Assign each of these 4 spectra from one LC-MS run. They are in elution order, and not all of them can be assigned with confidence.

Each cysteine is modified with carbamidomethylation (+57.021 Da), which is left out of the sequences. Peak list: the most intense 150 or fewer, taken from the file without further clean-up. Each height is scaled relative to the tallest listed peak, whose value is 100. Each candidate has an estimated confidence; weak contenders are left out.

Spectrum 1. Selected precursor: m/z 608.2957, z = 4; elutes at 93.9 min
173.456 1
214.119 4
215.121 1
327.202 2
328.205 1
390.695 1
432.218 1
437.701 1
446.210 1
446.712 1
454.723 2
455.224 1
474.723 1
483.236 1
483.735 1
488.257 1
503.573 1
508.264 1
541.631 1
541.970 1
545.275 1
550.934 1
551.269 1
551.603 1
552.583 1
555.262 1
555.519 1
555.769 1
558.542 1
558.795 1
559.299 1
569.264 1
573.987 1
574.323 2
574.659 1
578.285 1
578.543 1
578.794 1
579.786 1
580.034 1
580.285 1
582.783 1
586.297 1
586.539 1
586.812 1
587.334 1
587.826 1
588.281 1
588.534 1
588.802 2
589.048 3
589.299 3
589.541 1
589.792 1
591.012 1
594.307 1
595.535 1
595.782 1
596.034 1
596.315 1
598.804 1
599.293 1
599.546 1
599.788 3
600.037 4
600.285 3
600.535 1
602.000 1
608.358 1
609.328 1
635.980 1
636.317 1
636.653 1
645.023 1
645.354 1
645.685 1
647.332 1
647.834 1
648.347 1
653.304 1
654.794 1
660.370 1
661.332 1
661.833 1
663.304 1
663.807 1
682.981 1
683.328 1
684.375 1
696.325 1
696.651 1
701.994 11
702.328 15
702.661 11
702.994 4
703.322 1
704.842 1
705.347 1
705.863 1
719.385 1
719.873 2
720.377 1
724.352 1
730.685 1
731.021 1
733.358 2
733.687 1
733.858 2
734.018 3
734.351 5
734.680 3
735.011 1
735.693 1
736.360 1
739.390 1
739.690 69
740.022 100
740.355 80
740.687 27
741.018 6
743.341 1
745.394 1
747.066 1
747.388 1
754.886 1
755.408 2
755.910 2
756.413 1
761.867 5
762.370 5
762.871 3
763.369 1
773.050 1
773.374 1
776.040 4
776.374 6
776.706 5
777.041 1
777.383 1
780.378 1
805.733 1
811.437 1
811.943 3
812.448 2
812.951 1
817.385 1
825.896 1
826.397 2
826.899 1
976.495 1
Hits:
* NVLGHMQQGGS(+27.99)PTPFDRNFATK: 0.25
* NVLGHMQQGGSPTPFDRNFAT(+27.99)K: 0.05
* NVLGHMQQGGSPT(+27.99)PFDRNFATK: 0.05
Same sequence; the site is what is uncertain.
Fragment annotation (best match): 598.804 = y10(2+); 647.332 = y11(2+) +P; 704.842 = y12(2+) +S(+27.99); 733.358 = y13(2+) +G; 761.867 = y14(2+) +G; 825.896 = y15(2+) +Q; 550.934 = y15(3+); 682.981 = y18(3+) +HMQ; 701.994 = y19(3+) +G; 739.690 = y20(3+) +L; 579.786 = y21(4+) +V; 214.119 = b2 +NV; 327.202 = b3 +L; 780.378 = b7; 390.695 = b7(2+); 454.723 = b8(2+) +Q; 483.236 = b9(2+) +G; 569.264 = b11(2+) +GS(+27.99); 719.385 = y6-NH3; 696.325 = y12-NH3(2+); 724.352 = y13-H2O(2+); 817.385 = y15-NH3(2+); 762.370 = b7-H2O; 446.210 = b8-NH3(2+); 474.723 = b9-NH3(2+); 215.121 = b2 isotope; 328.205 = b3 isotope; 446.712 = b8-NH3(2+) isotope; 455.224 = b8(2+) isotope; 483.735 = b9(2+) isotope; 551.269 = y15(3+) isotope; 551.603 = y15(3+) 2nd isotope; 580.034 = y21(4+) isotope; 580.285 = y21(4+) 2nd isotope; 647.834 = y11(2+) isotope; 702.328 = y19(3+) isotope; 702.661 = y19(3+) 2nd isotope; 702.994 = y19(3+) 3rd isotope; 705.347 = y12(2+) isotope; 733.858 = y13(2+) isotope; 740.022 = y20(3+) isotope; 740.355 = y20(3+) 2nd isotope; 740.687 = y20(3+) 3rd isotope; 763.369 = b7-H2O isotope; 826.397 = y15(2+) isotope; 826.899 = y15(2+) 2nd isotope

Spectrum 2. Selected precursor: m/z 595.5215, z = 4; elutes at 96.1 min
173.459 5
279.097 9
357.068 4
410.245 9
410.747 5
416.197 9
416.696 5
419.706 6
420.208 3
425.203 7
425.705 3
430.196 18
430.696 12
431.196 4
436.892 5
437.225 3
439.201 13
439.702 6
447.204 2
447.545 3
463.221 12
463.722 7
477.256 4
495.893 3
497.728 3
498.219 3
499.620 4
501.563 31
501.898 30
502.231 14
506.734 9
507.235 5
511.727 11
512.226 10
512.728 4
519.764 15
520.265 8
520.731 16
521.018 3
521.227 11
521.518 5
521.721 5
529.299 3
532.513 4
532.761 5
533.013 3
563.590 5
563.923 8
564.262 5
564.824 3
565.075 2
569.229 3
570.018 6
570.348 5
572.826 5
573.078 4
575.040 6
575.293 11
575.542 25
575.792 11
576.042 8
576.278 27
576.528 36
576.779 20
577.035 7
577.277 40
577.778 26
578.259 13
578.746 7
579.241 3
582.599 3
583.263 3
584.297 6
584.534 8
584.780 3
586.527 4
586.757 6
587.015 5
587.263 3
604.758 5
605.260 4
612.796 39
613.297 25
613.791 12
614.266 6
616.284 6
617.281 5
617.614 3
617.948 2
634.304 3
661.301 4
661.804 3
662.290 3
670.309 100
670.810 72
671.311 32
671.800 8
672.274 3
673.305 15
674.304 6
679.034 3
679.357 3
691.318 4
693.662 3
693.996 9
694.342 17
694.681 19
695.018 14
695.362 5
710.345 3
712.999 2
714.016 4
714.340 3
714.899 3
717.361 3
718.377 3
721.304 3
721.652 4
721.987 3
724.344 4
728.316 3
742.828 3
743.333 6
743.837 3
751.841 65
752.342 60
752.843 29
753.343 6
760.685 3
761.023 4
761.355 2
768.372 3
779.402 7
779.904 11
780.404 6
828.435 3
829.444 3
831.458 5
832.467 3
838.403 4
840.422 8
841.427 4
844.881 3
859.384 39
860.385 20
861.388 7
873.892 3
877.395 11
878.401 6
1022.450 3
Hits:
* ENRFSGWYDADLSPAGHEEAK: 0.99
Theoretical neutral mass: 2378.0564 Da
Precursor mass error: +0.2 ppm
Share of listed intensity explained: 56%
Species: Mus musculus
Fragment annotation: 670.309 = y6; 838.403 = y8 +PA; 419.706 = y8(2+); 463.221 = y9(2+) +S; 519.764 = y10(2+) +L; 577.277 = y11(2+) +D; 612.796 = y12(2+) +A; 447.204 = y13(3+) +D; 751.841 = y14(2+) +Y; 501.563 = y14(3+); 844.881 = y15(2+) +W; 563.590 = y15(3+); 582.599 = y16(3+) +G; 691.318 = b6; 877.395 = b7 +W; 439.201 = b7(2+); 520.731 = b8(2+) +Y; 661.301 = y13-H2O(2+); 743.333 = y14-NH3(2+); 616.284 = b5-H2O; 673.305 = b6-H2O; 859.384 = b7-H2O; 430.196 = b7-H2O(2+); 1022.450 = b8-H2O; 511.727 = b8-H2O(2+); 604.758 = b10-H2O(2+); 279.097 = internal-YD; 420.208 = y8(2+) isotope; 430.696 = b7-H2O(2+) isotope; 431.196 = b7-H2O(2+) 2nd isotope; 439.702 = b7(2+) isotope; 463.722 = y9(2+) isotope; 501.898 = y14(3+) isotope; 502.231 = y14(3+) 2nd isotope; 512.226 = b8-H2O(2+) isotope; 512.728 = b8-H2O(2+) 2nd isotope; 520.265 = y10(2+) isotope; 521.227 = b8(2+) isotope; 563.923 = y15(3+) isotope; 564.262 = y15(3+) 2nd isotope; 577.778 = y11(2+) isotope; 605.260 = b10-H2O(2+) isotope; 613.297 = y12(2+) isotope; 661.804 = y13-H2O(2+) isotope; 671.311 = y6 isotope; 674.304 = b6-H2O isotope; 743.837 = y14-NH3(2+) isotope; 752.342 = y14(2+) isotope; 752.843 = y14(2+) 2nd isotope; 753.343 = y14(2+) 3rd isotope; 860.385 = b7-H2O isotope; 861.388 = b7-H2O 2nd isotope; 878.401 = b7 isotope

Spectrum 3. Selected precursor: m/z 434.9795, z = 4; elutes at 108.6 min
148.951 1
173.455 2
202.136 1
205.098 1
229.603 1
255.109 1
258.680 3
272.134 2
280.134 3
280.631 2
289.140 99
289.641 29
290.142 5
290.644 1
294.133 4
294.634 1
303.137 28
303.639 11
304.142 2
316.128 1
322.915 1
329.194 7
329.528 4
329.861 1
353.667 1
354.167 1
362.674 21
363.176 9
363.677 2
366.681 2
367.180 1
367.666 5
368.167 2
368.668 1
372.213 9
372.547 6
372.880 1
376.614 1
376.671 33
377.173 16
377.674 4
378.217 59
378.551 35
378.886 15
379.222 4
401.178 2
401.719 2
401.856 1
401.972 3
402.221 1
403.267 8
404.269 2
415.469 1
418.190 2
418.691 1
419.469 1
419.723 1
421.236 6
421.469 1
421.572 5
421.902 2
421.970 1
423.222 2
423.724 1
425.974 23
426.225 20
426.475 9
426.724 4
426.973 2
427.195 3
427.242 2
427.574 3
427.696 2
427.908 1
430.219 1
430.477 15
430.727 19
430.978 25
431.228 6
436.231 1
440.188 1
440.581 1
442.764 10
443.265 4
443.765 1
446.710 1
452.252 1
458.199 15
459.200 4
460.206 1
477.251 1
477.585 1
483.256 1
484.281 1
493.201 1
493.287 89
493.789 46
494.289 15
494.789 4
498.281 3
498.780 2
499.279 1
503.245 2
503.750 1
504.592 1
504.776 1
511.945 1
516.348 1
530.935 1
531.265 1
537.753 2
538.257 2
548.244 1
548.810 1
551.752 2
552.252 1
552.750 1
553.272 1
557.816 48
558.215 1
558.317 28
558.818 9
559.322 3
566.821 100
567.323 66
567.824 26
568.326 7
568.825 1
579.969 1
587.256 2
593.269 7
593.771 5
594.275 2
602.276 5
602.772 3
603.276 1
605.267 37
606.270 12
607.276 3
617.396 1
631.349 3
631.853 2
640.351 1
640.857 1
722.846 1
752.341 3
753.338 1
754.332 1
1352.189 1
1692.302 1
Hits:
* DREGFFTN(-17.03)GLTLGAKK: 0.70
Fragment annotation: 403.267 = y4; 202.136 = y4(2+); 516.348 = y5 +L; 258.680 = y5(2+); 617.396 = y6 +T; 442.764 = y9(2+) +N(-17.03)GL; 493.287 = y10(2+) +T; 329.194 = y10(3+); 566.821 = y11(2+) +F; 378.217 = y11(3+); 640.351 = y12(2+) +F; 427.242 = y12(3+); 272.134 = b2 +DR; 401.178 = b3 +E; 458.199 = b4 +G; 229.603 = b4(2+); 605.267 = b5 +F; 303.137 = b5(2+); 752.341 = b6 +F; 376.671 = b6(2+); 427.195 = b7(2+) +T; 530.935 = b15(3+); 484.281 = y10-H2O(2+); 557.816 = y11-H2O(2+); 631.349 = y12-H2O(2+); 255.109 = b2-NH3; 440.188 = b4-H2O; 587.256 = b5-H2O; 294.133 = b5-H2O(2+); 367.666 = b6-H2O(2+); 418.190 = b7-H2O(2+); 551.752 = b10-H2O(2+); 602.276 = b11-H2O(2+); 722.846 = b14-H2O(2+); 430.477 = p-H2O(4+); 430.727 = p-NH3(4+); 205.098 = internal-GF; 294.634 = b5-H2O(2+) isotope; 303.639 = b5(2+) isotope; 304.142 = b5(2+) 2nd isotope; 329.528 = y10(3+) isotope; 329.861 = y10(3+) 2nd isotope; 368.167 = b6-H2O(2+) isotope; 368.668 = b6-H2O(2+) 2nd isotope; 377.173 = b6(2+) isotope; 377.674 = b6(2+) 2nd isotope; 378.551 = y11(3+) isotope; 378.886 = y11(3+) 2nd isotope; 379.222 = y11(3+) 3rd isotope; 404.269 = y4 isotope; 418.691 = b7-H2O(2+) isotope; 427.574 = y12(3+) isotope; 427.696 = b7(2+) isotope; 427.908 = y12(3+) 2nd isotope; 430.978 = p-NH3(4+) isotope; 431.228 = p-NH3(4+) 2nd isotope; 443.265 = y9(2+) isotope; 443.765 = y9(2+) 2nd isotope; 459.200 = b4 isotope; 460.206 = b4 2nd isotope; 493.789 = y10(2+) isotope; 494.289 = y10(2+) 2nd isotope; 494.789 = y10(2+) 3rd isotope; 531.265 = b15(3+) isotope; 552.252 = b10-H2O(2+) isotope; 552.750 = b10-H2O(2+) 2nd isotope; 558.317 = y11-H2O(2+) isotope; 558.818 = y11-H2O(2+) 2nd isotope; 559.322 = y11-H2O(2+) 3rd isotope; 567.323 = y11(2+) isotope; 567.824 = y11(2+) 2nd isotope; 568.326 = y11(2+) 3rd isotope; 602.772 = b11-H2O(2+) isotope; 603.276 = b11-H2O(2+) 2nd isotope; 606.270 = b5 isotope; 607.276 = b5 2nd isotope; 631.853 = y12-H2O(2+) isotope; 640.857 = y12(2+) isotope; 753.338 = b6 isotope

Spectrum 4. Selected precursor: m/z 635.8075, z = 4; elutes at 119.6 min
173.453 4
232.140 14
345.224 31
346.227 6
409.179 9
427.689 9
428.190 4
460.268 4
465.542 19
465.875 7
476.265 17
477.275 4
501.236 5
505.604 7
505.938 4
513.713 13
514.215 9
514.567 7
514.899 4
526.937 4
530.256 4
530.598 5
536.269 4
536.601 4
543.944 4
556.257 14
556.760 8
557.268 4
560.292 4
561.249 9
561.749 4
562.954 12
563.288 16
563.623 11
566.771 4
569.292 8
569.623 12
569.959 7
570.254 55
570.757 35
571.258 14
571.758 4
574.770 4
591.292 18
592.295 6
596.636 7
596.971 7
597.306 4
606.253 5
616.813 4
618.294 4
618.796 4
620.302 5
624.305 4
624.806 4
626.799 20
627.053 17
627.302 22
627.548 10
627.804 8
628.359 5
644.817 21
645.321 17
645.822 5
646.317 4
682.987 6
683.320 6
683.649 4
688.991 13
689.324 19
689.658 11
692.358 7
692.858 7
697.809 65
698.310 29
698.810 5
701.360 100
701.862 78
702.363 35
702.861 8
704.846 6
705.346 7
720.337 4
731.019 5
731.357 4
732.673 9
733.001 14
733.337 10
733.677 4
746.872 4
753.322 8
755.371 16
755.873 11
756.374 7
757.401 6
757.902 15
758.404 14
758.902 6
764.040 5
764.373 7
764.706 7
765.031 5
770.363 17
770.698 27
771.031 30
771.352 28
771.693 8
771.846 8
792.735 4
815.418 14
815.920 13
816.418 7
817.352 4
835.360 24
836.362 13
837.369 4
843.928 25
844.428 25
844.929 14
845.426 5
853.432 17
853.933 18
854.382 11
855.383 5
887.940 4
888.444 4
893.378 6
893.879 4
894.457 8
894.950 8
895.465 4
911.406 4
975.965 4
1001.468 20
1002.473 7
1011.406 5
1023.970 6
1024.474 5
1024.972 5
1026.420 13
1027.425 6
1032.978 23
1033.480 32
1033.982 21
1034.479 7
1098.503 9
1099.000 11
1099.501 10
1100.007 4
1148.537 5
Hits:
* KTSCEFTGDILRTPVS(+27.99)EDMLGR: 0.90
Theoretical neutral mass: 2539.2047 Da
Precursor mass error: -1.5 ppm
Share of listed intensity explained: 75%
Species: Mus musculus
Fragment annotation: 232.140 = y2 +GR; 345.224 = y3 +L; 476.265 = y4 +M; 591.292 = y5 +D; 720.337 = y6 +E; 835.360 = y7 +S(+27.99); 566.771 = y10(2+) +TPV; 644.817 = y11(2+) +R; 701.360 = y12(2+) +L; 757.902 = y13(2+) +I; 505.604 = y13(3+); 815.418 = y14(2+) +D; 543.944 = y14(3+); 843.928 = y15(2+) +G; 562.954 = y15(3+); 894.457 = y16(2+) +T; 596.636 = y16(3+); 556.760 = y19(4+) +CEF; 606.253 = b5; 753.322 = b6 +F; 427.689 = b7(2+) +T; 1026.420 = b9 +GD; 513.713 = b9(2+); 570.254 = b10(2+) +I; 626.799 = b11(2+) +L; 704.846 = b12(2+) +R; 755.371 = b13(2+) +T; 536.269 = b14(3+) +P; 853.432 = b15(2+) +V; 569.292 = b15(3+); 1032.978 = b18(2+) +S(+27.99)ED; 688.991 = b18(3+); 1098.503 = b19(2+) +M; 732.673 = b19(3+); 770.363 = b20(3+) +L; 817.352 = y7-H2O; 409.179 = y7-H2O(2+); 692.358 = y12-H2O(2+); 893.378 = b8-H2O; 561.249 = b10-H2O(2+); 1023.970 = b18-H2O(2+); 346.227 = y3 isotope; 428.190 = b7(2+) isotope; 505.938 = y13(3+) isotope; 514.215 = b9(2+) isotope; 536.601 = b14(3+) isotope; 561.749 = b10-H2O(2+) isotope; 563.288 = y15(3+) isotope; 563.623 = y15(3+) 2nd isotope; 569.623 = b15(3+) isotope; 569.959 = b15(3+) 2nd isotope; 570.757 = b10(2+) isotope; 571.258 = b10(2+) 2nd isotope; 571.758 = b10(2+) 3rd isotope; 592.295 = y5 isotope; 596.971 = y16(3+) isotope; 597.306 = y16(3+) 2nd isotope; 627.302 = b11(2+) isotope; 627.804 = b11(2+) 2nd isotope; 645.321 = y11(2+) isotope; 645.822 = y11(2+) 2nd isotope; 689.324 = b18(3+) isotope; 689.658 = b18(3+) 2nd isotope; 692.858 = y12-H2O(2+) isotope; 701.862 = y12(2+) isotope; 702.363 = y12(2+) 2nd isotope; 702.861 = y12(2+) 3rd isotope; 705.346 = b12(2+) isotope; 733.001 = b19(3+) isotope; 733.337 = b19(3+) 2nd isotope; 733.677 = b19(3+) 3rd isotope; 755.873 = b13(2+) isotope; 756.374 = b13(2+) 2nd isotope; 758.404 = y13(2+) isotope; 758.902 = y13(2+) 2nd isotope; 770.698 = b20(3+) isotope; 771.031 = b20(3+) 2nd isotope; 815.920 = y14(2+) isotope; 816.418 = y14(2+) 2nd isotope; 836.362 = y7 isotope; 837.369 = y7 2nd isotope; 844.428 = y15(2+) isotope; 844.929 = y15(2+) 2nd isotope; 845.426 = y15(2+) 3rd isotope; 853.933 = b15(2+) isotope; 1024.474 = b18-H2O(2+) isotope; 1024.972 = b18-H2O(2+) 2nd isotope; 1027.425 = b9 isotope; 1033.480 = b18(2+) isotope; 1033.982 = b18(2+) 2nd isotope; 1034.479 = b18(2+) 3rd isotope; 1099.000 = b19(2+) isotope; 1099.501 = b19(2+) 2nd isotope; 1100.007 = b19(2+) 3rd isotope

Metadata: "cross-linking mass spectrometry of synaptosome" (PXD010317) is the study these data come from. The biological material was derived from Mus musculus. Cross-linking mass spectrometry with the MS-cleavable cross-linker DSSO was used to map protein-protein interactions and complex architecture in synaptosome and microsome fractions from mouse hippocampus and cerebellum. Each preparation was fractionated by strong cation exchange and the later, higher-charged fractions were analysed by LC-MS. Sample conditions: run type: fraction series; strain: C57BL/6; material: hippocampus; extract: synaptosome fraction; treatment: DSSO cross-linking; fraction: SCX fraction 18. Digestion of the proteins employed trypsin. The measurements used LTQ Orbitrap Elite as the mass spectrometer and CID for fragmentation.